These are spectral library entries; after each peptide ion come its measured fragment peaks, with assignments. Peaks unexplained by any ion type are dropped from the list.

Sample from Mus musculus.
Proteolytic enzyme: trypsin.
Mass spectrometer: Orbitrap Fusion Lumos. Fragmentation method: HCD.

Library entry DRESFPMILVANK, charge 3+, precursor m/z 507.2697
129.102; 54% = y1-18,
130.087; 11% = y1-17,
147.113; 15% = y1,
185.165; 10% = internal LV-28,
213.161; 12% = internal LV,
261.156; 29% = y2,
332.192; 29% = y3,
366.668; 17% = b6^2+,
431.262; 41% = y4,
544.344; 36% = y5,
607.283; 22% = a5,
635.278; 100% = b5,
657.431; 27% = y6,
863.369; 49% = b7
How sure: 0.99

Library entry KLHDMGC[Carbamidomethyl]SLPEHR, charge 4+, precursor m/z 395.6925
133.043; 12% = imm(C(cam)),
157.109; 4% = y1-18,
158.092; 7% = y1-17,
175.119; 50% = y1,
269.640; 19% = y4^2+,
295.152; 9% = y2-17,
312.178; 55% = y2,
333.162; 7% = b6-17^2+,
341.670; 11% = b6^2+,
362.220; 5% = b3-17,
366.177; 6% = internal LHD,
379.247; 8% = b3,
421.688; 11% = b7^2+,
423.213; 9% = y3-18,
441.158; 6% = internal HDMG,
441.221; 25% = y3,
466.277; 6% = a4,
477.246; 15% = b4-17,
494.272; 10% = b4,
520.268; 6% = y4-18,
521.248; 8% = y4-17,
538.274; 100% = y4,
665.312; 5% = b6-17,
682.339; 5% = b6,
738.390; 5% = y6,
842.362; 5% = b7
How sure: 0.99

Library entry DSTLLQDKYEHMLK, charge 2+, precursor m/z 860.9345
147.113; 20% = y1,
185.055; 5% = b2-18,
187.144; 10% = internal TL-28,
197.128; 5% = internal TL-18,
203.066; 8% = b2,
215.139; 9% = internal TL,
242.150; 5% = internal LQ,
244.093; 5% = internal QD,
260.197; 20% = y2,
267.110; 5% = internal EH,
269.106; 12% = internal HM,
286.103; 100% = b3-18,
304.114; 33% = b3,
357.177; 6% = internal LQD,
372.187; 6% = internal QDK,
391.237; 14% = y3,
399.188; 38% = b4-18,
417.199; 25% = b4,
528.297; 22% = y4,
530.285; 15% = b5,
587.790; 6% = y9-17^2+,
652.838; 5% = y10^2+,
657.329; 13% = y5,
665.817; 22% = b11^2+,
666.318; 28% = b11^2+ M+1,
731.335; 7% = b12^2+,
731.838; 9% = b12^2+ M+1,
756.337; 5% = b7-17,
773.359; 5% = b7,
802.376; 12% = y6-18,
803.408; 10% = y13^2+,
803.915; 11% = y13^2+ M+1,
820.401; 15% = y6,
852.434; 13% = parent-17^2+,
948.498; 16% = y7,
1046.489; 19% = y8-17,
1063.512; 17% = y8,
1064.518; 25% = b9,
1173.556; 10% = y9-18,
1174.557; 23% = y9-17,
1191.577; 17% = y9,
1192.573; 24% = y9 M+1,
1193.565; 28% = b10,
1287.619; 5% = y10-17,
1304.657; 23% = y10,
1305.663; 27% = y10 M+1,
1330.610; 6% = b11,
1417.757; 6% = y11,
1418.752; 6% = y11 M+1,
1461.665; 6% = b12
How sure: 0.99

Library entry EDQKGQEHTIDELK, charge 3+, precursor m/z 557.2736
147.113; 100% = y1,
217.082; 16% = a2,
227.066; 30% = b2-18,
242.185; 20% = y2-18,
245.077; 21% = b2,
260.197; 79% = y2,
355.125; 19% = b3-18,
371.230; 21% = y3-18,
389.241; 18% = y3,
467.704; 21% = b8-18^2+,
504.263; 32% = y4,
518.234; 25% = b9-18^2+,
551.271; 100% = parent-18^3+,
574.775; 17% = b10-18^2+,
576.288; 19% = y10-18^2+,
585.293; 49% = y10^2+,
617.349; 34% = y5,
632.286; 49% = b11-18^2+,
641.293; 24% = b11^2+,
649.337; 34% = y11^2+,
696.806; 33% = b12-18^2+,
704.855; 24% = y12-17^2+,
718.396; 52% = y6,
984.490; 27% = y8
How sure: 0.99